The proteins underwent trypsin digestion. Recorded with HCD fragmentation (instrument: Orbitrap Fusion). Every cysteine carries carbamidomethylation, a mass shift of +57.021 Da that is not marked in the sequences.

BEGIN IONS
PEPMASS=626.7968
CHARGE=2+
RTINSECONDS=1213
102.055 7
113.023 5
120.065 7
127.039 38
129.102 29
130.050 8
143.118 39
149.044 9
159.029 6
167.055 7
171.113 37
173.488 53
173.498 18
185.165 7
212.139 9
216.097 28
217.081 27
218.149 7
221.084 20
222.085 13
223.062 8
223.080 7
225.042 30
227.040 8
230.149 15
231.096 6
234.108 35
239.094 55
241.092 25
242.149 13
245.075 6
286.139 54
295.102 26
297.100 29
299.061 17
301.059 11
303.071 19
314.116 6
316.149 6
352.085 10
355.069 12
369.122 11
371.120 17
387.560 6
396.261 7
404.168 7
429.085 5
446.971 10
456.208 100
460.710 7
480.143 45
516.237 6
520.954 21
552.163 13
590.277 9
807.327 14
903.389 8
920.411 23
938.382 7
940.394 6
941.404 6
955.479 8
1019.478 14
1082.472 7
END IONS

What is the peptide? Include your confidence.
1) TKNGDSGM[Oxidation]LVNT (99%)

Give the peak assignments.
y1-18 at 102.055, y1 at 120.065, b2-18 at 212.139, y2-18 at 216.097, y2-17 at 217.081, b2 at 230.149, y2 at 234.108, y3-17 at 316.149, b8^2+ at 404.168, b9^2+ at 460.710, b5 at 516.237, b8 at 807.327, b9-17 at 903.389, b9 at 920.411, b10-64 at 955.479, b10 at 1019.478

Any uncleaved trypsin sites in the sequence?
Missed after K2; count 1.

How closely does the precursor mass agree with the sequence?
The calculated value is m/z 626.7955, and the resulting error is +2.0 ppm.

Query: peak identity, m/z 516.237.
The peak at m/z 516.237 is b5: the first 5 residues (TKNGD), charge 1+.

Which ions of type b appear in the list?
b2, b5, b8, b9 and b10.